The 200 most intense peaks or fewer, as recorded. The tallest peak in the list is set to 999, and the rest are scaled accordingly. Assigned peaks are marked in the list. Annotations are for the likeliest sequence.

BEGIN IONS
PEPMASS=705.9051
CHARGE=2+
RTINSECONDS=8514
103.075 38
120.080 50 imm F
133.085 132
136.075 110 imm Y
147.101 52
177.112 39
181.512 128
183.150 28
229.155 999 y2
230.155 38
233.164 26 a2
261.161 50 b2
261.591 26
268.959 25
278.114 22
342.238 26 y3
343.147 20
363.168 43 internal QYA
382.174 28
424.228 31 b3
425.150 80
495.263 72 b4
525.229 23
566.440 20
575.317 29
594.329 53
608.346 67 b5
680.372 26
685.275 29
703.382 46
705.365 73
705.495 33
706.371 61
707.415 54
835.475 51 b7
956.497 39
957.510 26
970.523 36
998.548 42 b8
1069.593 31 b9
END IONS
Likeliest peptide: IFYALVQYALPL [0.99]
Modifications: none; Chemical formula: C72H107N13O16; Calculated mass: 1409.7959 Da; Explained intensity: 57%; Taxon: Homo sapiens; Cleavage: one end was not made by the enzyme; Stretches of unproven order: I1-F2, V6-Q7, P11-L12

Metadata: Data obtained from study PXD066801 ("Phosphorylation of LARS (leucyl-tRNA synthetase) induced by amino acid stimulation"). Sample: Homo sapiens. Sample details: strain: HEK293T; material: cells; genotype: overexpression of FLAG-tagged LARS; extract: anti-FLAG affinity purification, in-gel digest of LARS band. Protease: trypsin. For these measurements the instrument was Orbitrap Eclipse.